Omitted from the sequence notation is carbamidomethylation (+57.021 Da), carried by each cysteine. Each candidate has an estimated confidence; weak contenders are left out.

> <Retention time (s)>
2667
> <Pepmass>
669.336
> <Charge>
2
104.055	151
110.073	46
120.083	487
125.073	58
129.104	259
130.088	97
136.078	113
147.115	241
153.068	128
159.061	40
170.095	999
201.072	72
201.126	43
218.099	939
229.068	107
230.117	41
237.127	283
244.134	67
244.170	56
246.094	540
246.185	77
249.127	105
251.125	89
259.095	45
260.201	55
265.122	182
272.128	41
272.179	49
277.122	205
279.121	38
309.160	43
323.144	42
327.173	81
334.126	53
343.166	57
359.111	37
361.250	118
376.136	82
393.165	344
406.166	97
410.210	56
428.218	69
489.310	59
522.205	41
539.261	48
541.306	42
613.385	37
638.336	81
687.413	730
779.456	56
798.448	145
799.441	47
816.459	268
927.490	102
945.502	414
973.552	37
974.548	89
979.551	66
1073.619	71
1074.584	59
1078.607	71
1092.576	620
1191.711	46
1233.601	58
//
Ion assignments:
147.115,y(1) +K
260.201,y(2) +L
361.250,y(3) +T
489.310,y(4) +Q
687.413,y(6) +PT
816.459,y(7) +E
945.502,y(8) +E
1092.576,y(9) +F
246.094,b(2) +NM
393.165,b(3) +F
522.205,b(4) +E
129.104,y(1)-H2O
130.088,y(1)-NH3
798.448,y(7)-H2O
927.490,y(8)-H2O
229.068,b(2)-NH3
376.136,b(3)-NH3
218.099,a(2)
230.117,int TQ
249.127,int FE-CO
251.125,int MF-CO
259.095,int EE
277.122,int FE
279.121,int MF
309.160,int PTQ-H2O
327.173,int PTQ
406.166,int FEE
428.218,int PTQT
541.306,int PTQTL
104.055,immonium M
120.083,immonium F
Candidate: NMFEEPTQTLK (confidence 0.99)
Modifications: none; Chemical formula: C58H92N14O20S; Bonds covered: 8 of 10; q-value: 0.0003; Neutral mass: 1336.657 Da

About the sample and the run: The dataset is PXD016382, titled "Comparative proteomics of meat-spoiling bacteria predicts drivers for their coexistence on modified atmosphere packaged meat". Protease used: trypsin. MS/MS on Q Exactive HF-X, fragmentation by HCD.